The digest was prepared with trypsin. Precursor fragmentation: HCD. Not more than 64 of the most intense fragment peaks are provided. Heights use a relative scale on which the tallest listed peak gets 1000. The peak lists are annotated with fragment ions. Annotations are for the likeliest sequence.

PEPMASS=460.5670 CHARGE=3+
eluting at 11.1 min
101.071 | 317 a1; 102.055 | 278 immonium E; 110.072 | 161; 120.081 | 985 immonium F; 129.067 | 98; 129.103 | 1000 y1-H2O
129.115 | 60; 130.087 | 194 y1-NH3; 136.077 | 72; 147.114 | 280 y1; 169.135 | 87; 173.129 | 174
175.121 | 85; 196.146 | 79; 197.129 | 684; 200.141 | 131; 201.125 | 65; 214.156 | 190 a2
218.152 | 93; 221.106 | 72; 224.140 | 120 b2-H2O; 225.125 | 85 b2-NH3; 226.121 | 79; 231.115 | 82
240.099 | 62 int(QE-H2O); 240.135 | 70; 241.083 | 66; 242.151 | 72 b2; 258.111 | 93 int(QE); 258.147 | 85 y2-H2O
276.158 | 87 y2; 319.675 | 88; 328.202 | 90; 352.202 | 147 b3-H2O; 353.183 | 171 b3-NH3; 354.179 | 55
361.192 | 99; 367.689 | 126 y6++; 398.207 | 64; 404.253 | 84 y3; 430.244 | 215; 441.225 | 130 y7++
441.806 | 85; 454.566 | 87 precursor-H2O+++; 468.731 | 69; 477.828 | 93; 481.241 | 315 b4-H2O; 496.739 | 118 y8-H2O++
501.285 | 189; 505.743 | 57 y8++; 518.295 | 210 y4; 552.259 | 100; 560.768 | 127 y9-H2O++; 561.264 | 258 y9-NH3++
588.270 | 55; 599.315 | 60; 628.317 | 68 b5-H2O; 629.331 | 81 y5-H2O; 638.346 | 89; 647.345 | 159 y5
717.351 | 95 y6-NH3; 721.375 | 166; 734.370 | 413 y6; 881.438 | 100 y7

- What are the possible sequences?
  QLQEFSENKEK
Match confidence: 0.99

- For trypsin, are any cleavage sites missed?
  The enzyme failed to cut after K9, giving a count of 1.

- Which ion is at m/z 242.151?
  m/z 242.151 is due to b2, that is, the first 2 residues (QL), charge 1+.

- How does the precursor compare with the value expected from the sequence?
  The mass error is +4.6 ppm, as the calculated m/z is 460.5649.